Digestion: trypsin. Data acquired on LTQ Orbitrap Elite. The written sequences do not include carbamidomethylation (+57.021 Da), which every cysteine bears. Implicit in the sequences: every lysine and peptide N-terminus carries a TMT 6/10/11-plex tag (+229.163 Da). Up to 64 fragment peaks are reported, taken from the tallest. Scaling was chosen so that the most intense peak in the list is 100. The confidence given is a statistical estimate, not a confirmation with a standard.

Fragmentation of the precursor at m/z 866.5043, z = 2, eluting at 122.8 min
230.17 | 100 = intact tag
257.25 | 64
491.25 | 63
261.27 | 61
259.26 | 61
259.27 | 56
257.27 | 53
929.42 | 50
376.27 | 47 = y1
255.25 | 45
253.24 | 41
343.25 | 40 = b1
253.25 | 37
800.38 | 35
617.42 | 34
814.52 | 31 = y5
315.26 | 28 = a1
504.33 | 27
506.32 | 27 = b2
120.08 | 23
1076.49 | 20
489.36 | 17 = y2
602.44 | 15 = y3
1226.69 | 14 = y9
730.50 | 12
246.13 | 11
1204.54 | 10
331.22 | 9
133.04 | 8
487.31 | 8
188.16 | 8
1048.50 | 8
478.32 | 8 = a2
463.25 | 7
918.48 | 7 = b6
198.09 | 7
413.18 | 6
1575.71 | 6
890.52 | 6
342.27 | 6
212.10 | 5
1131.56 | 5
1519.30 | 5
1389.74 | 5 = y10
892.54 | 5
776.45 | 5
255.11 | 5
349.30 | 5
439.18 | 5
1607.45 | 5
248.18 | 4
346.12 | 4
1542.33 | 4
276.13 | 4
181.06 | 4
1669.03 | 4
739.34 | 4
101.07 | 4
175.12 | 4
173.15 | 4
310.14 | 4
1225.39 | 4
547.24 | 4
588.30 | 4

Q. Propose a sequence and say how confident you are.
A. {"IYPNSNPDILK": "99%"}
Another precursor seems to contribute: TCPPDEFQCASGQCILQK/3 at m/z 866.42, with b2 491.25, y2 504.33, b3 588.30, y3 617.42, y4 730.50, b5 800.38, y5 890.52, b6 929.42, b7 1076.49, b8 1204.54